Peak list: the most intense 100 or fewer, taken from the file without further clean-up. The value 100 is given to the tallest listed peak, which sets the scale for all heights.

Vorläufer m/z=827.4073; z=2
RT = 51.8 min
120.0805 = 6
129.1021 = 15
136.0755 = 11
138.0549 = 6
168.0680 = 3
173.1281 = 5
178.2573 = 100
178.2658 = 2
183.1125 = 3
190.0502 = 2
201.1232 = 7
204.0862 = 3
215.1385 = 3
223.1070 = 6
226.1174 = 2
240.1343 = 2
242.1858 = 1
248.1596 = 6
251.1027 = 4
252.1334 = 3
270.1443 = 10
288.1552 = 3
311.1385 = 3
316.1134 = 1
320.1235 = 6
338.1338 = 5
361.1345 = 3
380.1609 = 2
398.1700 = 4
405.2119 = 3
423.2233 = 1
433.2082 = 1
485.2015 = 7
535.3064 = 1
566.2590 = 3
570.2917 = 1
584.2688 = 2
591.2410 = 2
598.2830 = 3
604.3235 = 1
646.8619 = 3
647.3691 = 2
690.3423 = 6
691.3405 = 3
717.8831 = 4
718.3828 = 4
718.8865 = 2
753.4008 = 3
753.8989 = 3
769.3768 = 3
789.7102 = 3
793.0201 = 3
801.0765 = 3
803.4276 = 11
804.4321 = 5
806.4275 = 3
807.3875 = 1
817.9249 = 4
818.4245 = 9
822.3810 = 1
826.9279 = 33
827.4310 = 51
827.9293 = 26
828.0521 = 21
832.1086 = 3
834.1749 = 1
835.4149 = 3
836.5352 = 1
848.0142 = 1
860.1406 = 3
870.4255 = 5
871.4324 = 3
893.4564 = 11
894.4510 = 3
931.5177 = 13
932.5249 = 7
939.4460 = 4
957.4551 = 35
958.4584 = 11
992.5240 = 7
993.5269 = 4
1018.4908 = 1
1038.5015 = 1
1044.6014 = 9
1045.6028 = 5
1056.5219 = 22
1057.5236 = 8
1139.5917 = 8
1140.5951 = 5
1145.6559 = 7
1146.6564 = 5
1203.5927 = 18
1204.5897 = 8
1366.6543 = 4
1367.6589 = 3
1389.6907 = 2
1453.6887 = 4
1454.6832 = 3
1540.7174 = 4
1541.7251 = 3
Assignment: ISSYFVSTM(+15.99)SSSIKT, probability 99%
Calculated monoisotopic mass: 1652.7967 Da
Precursor error: +2.0 ppm
Matched intensity: 37%
Backbone bonds with an ion: 10 of 14
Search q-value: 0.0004
Observed mass: 1652.800 Da
Order not shown by the fragments: M9-S10, S11-I13, K14-T15
Matched peaks: 120.0805 F immonium; 136.0755 Y immonium; 173.1281 a2+; 183.1125 b2-H2O+; 201.1232 b2+; 248.1596 y2+; 270.1443 b3-H2O+; 288.1552 b3+; 320.1235 internal SSY-H2O; 338.1338 internal SSY; 380.1609 internal SYF-H2O; 398.1700 internal SYF; 433.2082 b4-H2O+; 485.2015 internal SSYF; 535.3064 y5+; 570.2917 a5+; 598.2830 b5+; 604.3235 y6-H2O+; 769.3768 y7+; 806.4275 y8-CH4SO+; 870.4255 y8+; 871.4324 y8+ iso1; 893.4564 y9-CH4SO+; 939.4460 y9-H2O+; 957.4551 y9+; 958.4584 y9+ iso1; 992.5240 y10-CH4SO+; 993.5269 y10-CH4SO+ iso1; 1056.5219 y10+; 1057.5236 y10+ iso1; 1139.5917 y11-CH4SO+; 1140.5951 y11-CH4SO+ iso1; 1203.5927 y11+; 1204.5897 y11+ iso1; 1366.6543 y12+; 1367.6589 y12+ iso1; 1389.6907 y13-CH4SO+; 1453.6887 y13+; 1454.6832 y13+ iso1; 1540.7174 y14+; 1541.7251 y14+ iso1

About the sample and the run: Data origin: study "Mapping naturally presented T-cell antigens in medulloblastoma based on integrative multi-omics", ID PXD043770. The sample comes from Homo sapiens. Sample conditions: material: brain tumor tissue; clinical group: medulloblastoma; extract: HLA class II immunoprecipitation (Tü39 and L243). Peptides analyzed as is, no protease digest. Mass spectrometer Orbitrap Fusion Lumos, fragmentation HCD.